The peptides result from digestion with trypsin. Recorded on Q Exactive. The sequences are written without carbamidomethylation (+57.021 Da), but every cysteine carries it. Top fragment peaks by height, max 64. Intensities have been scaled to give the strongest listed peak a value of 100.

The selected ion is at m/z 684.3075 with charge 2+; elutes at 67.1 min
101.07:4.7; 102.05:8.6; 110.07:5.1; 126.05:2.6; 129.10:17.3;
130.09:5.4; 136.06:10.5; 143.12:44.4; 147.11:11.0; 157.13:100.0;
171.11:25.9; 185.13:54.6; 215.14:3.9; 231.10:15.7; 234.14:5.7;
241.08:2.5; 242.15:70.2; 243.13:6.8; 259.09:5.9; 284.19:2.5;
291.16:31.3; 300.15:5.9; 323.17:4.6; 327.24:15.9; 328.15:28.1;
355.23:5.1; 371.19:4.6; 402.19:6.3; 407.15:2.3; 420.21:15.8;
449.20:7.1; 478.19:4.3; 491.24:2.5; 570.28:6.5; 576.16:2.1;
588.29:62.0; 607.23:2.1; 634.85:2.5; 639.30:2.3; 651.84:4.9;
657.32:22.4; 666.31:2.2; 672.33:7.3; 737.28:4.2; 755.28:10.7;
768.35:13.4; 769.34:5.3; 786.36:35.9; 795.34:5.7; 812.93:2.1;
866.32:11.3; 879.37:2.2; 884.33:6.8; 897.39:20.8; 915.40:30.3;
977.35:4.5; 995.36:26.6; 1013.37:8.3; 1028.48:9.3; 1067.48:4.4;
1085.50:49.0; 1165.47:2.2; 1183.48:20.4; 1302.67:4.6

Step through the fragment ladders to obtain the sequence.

The precursor, m/z 684.3075 with charge state 2+, has neutral mass 1366.600 Da.

y series, read from the C-terminus, beginning at water plus a proton (19.018):
y1 147.11: +128.09 = K
y2 234.14: +87.03 = S
y3 291.16: +57.02 = G
y4 420.21: +129.05 = E
y5 491.24: +71.03 = A
y6 588.29: +97.05 = P
y7 755.28: +166.99 = S(+79.97)
y8 884.33: +129.05 = E
y9 1013.37: +129.04 = E
y11 1183.48: +170.11 = tentatively A + V, or G + L/I, order unknown
Step from the final y ion to the whole peptide (MH+): 184.13 = tentatively A + L/I, order unknown

Take a proton (1.007) as the start and read the b series from the N-terminus:
b2 185.13: +184.12 = tentatively A + L/I, order unknown
b3 242.15: +57.02 = G
b4 355.23: +113.08 = L/I

Sequence with mass gaps: {184.12}GLEES[+79.9663]PAEGSK. Mass does not tell L from I, so L stands for either.

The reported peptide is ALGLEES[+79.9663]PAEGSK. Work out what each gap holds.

- AL: calculated 184.121, observed 184.12
The whole peptide comes to 1366.602 Da, against 1366.600 measured.

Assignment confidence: 99%
Peak identities: 102.05 = immonium E, 129.10 = y1-H2O, 130.09 = y1-NH3, 143.12 = int. LG-CO, 147.11 = y1, 157.13 = a2, 171.11 = int. LG, 185.13 = b2, 215.14 = int. LE-CO, 231.10 = int. EE-CO, 234.14 = y2, 241.08 = int. EE-H2O, 242.15 = b3, 243.13 = int. LE, 259.09 = int. EE, 284.19 = int. LGL, 291.16 = y3, 300.15 = int. GLE, 327.24 = a4, 355.23 = b4, 402.19 = y4-H2O, 420.21 = y4, 491.24 = y5, 570.28 = y6-H2O, 588.29 = y6, 657.32 = y7-H3PO4, 737.28 = y7-H2O, 755.28 = y7, 786.36 = y8-H3PO4, 866.32 = y8-H2O, 884.33 = y8, 915.40 = y9-H3PO4, 995.36 = y9-H2O, 1013.37 = y9, 1028.48 = y10-H3PO4, 1085.50 = y11-H3PO4, 1165.47 = y11-H2O, 1183.48 = y11